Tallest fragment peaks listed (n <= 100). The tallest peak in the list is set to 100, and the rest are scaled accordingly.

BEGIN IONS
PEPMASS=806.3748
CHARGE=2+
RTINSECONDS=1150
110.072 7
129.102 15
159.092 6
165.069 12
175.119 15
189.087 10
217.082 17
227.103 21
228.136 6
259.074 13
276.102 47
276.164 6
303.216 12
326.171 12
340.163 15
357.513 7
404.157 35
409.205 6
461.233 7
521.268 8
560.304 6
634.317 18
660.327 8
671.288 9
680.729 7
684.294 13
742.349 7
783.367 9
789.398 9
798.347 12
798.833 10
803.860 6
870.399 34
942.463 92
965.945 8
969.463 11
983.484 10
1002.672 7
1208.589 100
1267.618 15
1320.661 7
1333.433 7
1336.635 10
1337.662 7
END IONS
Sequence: M(ox)QQPQISVYSGSDR, probability 99%
Mods: oxidation on M1; Matched intensity: 45%; Backbone bonds with an ion: 7 of 13; Taxon: Homo sapiens; Residues the ladder does not order: M1-Q2, P4-Q5, Y9-D13
Peak identities:
- 175.119: y1
- 684.294: y6
- 783.367: y7
- 870.399: y8
- 983.484: y9
- 1208.589: y11
- 1336.635: y12
- 276.102: b2
- 404.157: b3
- 742.349: b6
- 660.327: y12-NH3²⁺
- 259.074: b2-NH3
- 340.163: b3-CH4SO

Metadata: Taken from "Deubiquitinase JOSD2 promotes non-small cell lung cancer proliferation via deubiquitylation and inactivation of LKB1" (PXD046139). Biological source: Homo sapiens. Recorded for this sample: material: cell lysate affinity pull-down. Enzyme used for proteolysis: trypsin. Spectra from Q Exactive Plus, fragmentation method HCD.